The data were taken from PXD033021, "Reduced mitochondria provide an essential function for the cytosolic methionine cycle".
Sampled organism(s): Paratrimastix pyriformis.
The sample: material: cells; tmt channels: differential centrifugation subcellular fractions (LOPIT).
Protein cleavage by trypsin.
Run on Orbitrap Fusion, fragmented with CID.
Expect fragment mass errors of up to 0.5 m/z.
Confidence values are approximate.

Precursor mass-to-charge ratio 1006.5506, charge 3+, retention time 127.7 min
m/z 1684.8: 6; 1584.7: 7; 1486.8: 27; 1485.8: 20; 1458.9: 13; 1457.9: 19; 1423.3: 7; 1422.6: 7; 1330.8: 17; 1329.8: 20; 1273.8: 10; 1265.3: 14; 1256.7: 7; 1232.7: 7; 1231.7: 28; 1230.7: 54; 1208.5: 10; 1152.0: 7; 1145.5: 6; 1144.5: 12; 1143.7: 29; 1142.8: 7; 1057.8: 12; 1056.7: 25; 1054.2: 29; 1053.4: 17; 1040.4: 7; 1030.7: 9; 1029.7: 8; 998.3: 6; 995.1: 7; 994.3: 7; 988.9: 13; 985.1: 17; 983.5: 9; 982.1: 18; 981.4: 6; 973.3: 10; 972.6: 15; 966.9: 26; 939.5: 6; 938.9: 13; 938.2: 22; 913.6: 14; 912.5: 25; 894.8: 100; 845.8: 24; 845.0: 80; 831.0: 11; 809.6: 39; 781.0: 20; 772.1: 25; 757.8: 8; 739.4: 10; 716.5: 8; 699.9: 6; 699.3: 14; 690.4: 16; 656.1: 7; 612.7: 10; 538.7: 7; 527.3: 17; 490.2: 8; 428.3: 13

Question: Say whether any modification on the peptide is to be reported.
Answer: Reportable modification: yes; a TMT 6/10/11-plex tag on the N-terminus and a TMT 6/10/11-plex tag on K1.

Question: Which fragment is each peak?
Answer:
- y4, 490.2
- y6, 716.5
- y8, 912.5
- y10, 1056.7
- y11, 1143.7
- y12, 1230.7
- y13, 1329.8
- y15, 1457.9
- b7 2+, 612.7
- b8 2+, 656.1
- b10 2+, 781.0
- b11 2+, 809.6
- b12 2+, 845.0
- b13 2+, 894.8
- b14 2+, 938.2
- b17 2+, 1053.4
- b19 2+, 1152.0
- b20 2+, 1208.5
- b24 2+, 1422.6
- b15-H2O 2+, 972.6
- b19-H2O 2+, 1142.8
- y8 M+1, 913.6
- y10 M+1, 1057.8
- y11 M+1, 1144.5
- y12 M+1, 1231.7
- y13 M+1, 1330.8
- y15 M+1, 1458.9

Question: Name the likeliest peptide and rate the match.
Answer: [+229.1629]-K[+229.1629]SPGFTFSSYGAVSSGSPVLLSIDR
Certainty: 99%